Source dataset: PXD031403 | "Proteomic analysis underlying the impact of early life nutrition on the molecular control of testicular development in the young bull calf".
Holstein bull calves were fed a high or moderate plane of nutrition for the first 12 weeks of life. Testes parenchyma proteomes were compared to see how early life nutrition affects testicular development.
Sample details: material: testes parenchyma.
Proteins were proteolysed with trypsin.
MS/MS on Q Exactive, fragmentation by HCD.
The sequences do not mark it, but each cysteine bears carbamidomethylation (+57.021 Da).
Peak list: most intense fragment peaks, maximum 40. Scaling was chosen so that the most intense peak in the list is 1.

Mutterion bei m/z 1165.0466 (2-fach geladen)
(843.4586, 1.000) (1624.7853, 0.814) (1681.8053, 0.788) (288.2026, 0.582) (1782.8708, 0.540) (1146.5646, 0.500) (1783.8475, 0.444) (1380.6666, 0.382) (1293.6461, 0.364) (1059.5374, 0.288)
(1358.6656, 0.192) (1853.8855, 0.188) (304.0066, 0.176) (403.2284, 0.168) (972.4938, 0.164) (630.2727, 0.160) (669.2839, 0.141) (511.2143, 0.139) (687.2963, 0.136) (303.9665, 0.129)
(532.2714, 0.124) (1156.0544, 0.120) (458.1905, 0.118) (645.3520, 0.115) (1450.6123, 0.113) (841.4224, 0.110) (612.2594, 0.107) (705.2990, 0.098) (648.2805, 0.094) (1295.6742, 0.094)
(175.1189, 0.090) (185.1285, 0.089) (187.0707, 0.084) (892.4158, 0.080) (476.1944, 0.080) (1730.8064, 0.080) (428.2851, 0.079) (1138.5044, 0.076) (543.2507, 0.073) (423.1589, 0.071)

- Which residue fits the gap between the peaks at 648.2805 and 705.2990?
  Here the gap is 57.0185, a match for glycine (G) with its residue mass of 57.0215.

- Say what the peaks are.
  843.46: y(7), 1624.79: y(14), 1681.81: y(15), 288.20: y(2), 1782.87: y(16), 1146.56: y(10), 1380.67: y(12), 1293.65: y(11), 1059.54: y(9), 1853.89: y(17), 403.23: y(3), 972.49: y(8), 630.27: b(7)-H2O, 687.30: b(8)-H2O, 532.27: y(4), 1156.05: precursor-H2O 2+, 458.19: b(5)-H2O, 645.35: y(5), 841.42: y(15) 2+, 705.30: b(8), 648.28: b(7), 175.12: y(1), 187.07: b(2), 476.19: b(5)

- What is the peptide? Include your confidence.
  {"GESTTATGPFSFSSEPTLEDIR": 0.99}